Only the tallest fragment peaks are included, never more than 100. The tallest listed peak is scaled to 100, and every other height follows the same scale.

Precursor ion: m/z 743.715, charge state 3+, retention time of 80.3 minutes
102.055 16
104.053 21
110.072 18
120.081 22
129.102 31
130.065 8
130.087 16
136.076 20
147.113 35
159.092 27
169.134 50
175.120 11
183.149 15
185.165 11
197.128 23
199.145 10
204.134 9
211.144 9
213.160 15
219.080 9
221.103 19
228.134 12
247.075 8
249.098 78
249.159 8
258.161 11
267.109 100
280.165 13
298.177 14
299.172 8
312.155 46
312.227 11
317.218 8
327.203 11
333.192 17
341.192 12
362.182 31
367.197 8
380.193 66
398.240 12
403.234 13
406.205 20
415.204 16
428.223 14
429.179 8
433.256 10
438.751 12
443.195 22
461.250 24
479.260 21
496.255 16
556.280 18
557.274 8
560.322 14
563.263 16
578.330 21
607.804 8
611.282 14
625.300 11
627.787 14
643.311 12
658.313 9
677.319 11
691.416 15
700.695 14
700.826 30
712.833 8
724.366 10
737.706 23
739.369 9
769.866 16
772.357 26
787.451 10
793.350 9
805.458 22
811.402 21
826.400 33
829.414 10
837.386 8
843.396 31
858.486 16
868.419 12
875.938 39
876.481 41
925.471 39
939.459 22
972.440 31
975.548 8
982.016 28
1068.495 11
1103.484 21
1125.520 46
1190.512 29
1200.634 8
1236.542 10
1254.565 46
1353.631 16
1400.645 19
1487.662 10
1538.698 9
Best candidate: EHLVVLNAVEGEAEKDYWK
Match confidence: 99%
PTMs: none
Molecular formula: C101H153N25O32
Intensity explained: 60%
Bond coverage: 18 of 18
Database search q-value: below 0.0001
Order not fixed by the main ion series: none
Labelled peaks: 147.113: y1 | 333.192: y2 | 496.255: y3 | 611.282: y4 | 739.369: y5 | 868.419: y6 | 939.459: y7 | 1068.495: y8 | 1125.520: y9 | 563.263: y9 2+ | 1254.565: y10 | 627.787: y10 2+ | 1353.631: y11 | 677.319: y11 2+ | 712.833: y12 2+ | 1538.698: y13 | 769.866: y13 2+ | 826.400: y14 2+ | 875.938: y15 2+ | 925.471: y16 2+ | 982.016: y17 2+ | 700.695: y18 3+ | 267.109: b2 | 380.193: b3 | 479.260: b4 | 578.330: b5 | 691.416: b6 | 805.458: b7 | 403.234: b7 2+ | 438.751: b8 2+ | 129.102: y1-H2O | 130.087: y1-NH3 | 1236.542: y10-H2O | 249.098: b2-H2O | 362.182: b3-H2O | 461.250: b4-H2O | 560.322: b5-H2O | 787.451: b7-H2O | 858.486: b8-H2O | 102.055: a1 | 737.706: prec-H2O 3+ | 185.165: int(LV-CO) | 199.145: int(VV) | 213.160: int(LV) | 228.134: int(LN) | 299.172: int(LNA) | 312.227: int(LVV) | 327.203: int(VLN) | 398.240: int(VLNA) | 110.072: imm H | 136.076: imm Y | 159.092: imm W

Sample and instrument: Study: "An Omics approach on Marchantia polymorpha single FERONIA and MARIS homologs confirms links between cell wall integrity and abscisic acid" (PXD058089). Derived from Marchantia polymorpha. Sample conditions: run type: fraction series; material: thallus with rhizoids; pooled conditions: Tak-1, Tak-2, Mpfer-1, Mpmri-1; extract: strong cation exchange fractionation; fraction: SCX fraction 8. Peptides were generated by digestion with trypsin. Acquisition: HCD on Q Exactive Plus.